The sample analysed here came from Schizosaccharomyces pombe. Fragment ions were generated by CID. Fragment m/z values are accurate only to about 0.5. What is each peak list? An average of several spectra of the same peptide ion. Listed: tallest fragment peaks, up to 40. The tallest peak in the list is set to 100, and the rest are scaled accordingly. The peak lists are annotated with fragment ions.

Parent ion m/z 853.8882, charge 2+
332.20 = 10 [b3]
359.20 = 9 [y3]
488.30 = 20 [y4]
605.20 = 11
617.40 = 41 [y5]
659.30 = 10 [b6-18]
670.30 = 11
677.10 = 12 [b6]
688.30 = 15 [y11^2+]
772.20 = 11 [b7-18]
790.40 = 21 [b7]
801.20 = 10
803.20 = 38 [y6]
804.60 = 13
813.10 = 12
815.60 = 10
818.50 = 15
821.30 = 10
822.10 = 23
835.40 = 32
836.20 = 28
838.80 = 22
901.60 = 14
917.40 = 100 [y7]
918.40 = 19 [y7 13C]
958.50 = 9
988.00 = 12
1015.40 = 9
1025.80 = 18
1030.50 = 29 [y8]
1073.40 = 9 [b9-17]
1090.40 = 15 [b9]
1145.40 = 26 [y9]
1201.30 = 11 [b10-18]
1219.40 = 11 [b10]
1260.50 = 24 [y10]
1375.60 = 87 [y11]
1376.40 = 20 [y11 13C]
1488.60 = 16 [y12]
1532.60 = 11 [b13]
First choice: M(ox)AIDDDINWEELAR
Chance of being right: 99%
Modified residues: oxidation on M1; Elemental formula: C72H111N19O27S; Calculated monoisotopic mass: 1705.7618 Da; Explained intensity: 68%; Taxon: Schizosaccharomyces pombe; Residues whose order the peaks leave open: M1-A2, L12-A13